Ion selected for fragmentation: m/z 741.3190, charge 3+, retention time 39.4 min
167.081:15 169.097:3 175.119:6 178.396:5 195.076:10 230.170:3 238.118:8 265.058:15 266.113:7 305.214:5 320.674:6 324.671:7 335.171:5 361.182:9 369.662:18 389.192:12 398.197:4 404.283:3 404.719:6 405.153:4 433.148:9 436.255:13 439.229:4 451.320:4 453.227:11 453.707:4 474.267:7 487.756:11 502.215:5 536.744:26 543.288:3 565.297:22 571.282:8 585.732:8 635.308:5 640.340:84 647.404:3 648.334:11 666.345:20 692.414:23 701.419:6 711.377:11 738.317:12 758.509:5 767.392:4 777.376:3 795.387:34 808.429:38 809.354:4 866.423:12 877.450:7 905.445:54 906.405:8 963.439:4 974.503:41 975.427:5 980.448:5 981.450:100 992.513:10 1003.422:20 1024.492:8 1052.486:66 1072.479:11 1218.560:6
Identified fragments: y1 (175.119), y3 (361.182), y4 (474.267), y6 (738.317), y6^2+ (369.662), y7 (809.354), y8 (906.405), y8^2+ (453.707), y10^2+ (585.732), b1 (436.255), b2 (565.297), b3 (666.345), b4 (795.387), b5 (866.423), b6 (981.450), b7 (1052.486), y5-H3PO4 (543.288), y6-H3PO4 (640.340), y6-H3PO4^2+ (320.674), y7-H3PO4 (711.377), y8-H3PO4 (808.429), y8-H3PO4^2+ (404.719), y9-H3PO4 (975.427), y10-H3PO4 (1072.479), y10-H3PO4^2+ (536.744), b3-H2O (648.334), b4-H2O (777.376), b6-H2O (963.439), b9-H3PO4 (1218.560), a4 (767.392), a7 (1024.492), int AP (169.097), int PS(ph) (265.058), int APS(ph)P (433.148), intact tag (305.214)
Top hit: (tmtpro)-METEADAPS(ph)PAPS(ph)LGER - confident, 99%
Calculated monoisotopic mass: 2220.9336 Da; Protein match: Chromodomain-helicase-DNA-binding protein 3 (CHD3, Q12873); Residues: 1593-1609; Observed mass: 2220.935 Da

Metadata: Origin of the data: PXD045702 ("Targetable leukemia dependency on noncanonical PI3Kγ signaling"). The sample was obtained from Homo sapiens. Conditions of this sample: extract: phosphopeptide enrichment (Fe-NTA). The enzyme used for digestion was trypsin. MS/MS on Orbitrap Fusion Lumos, fragmentation by HCD.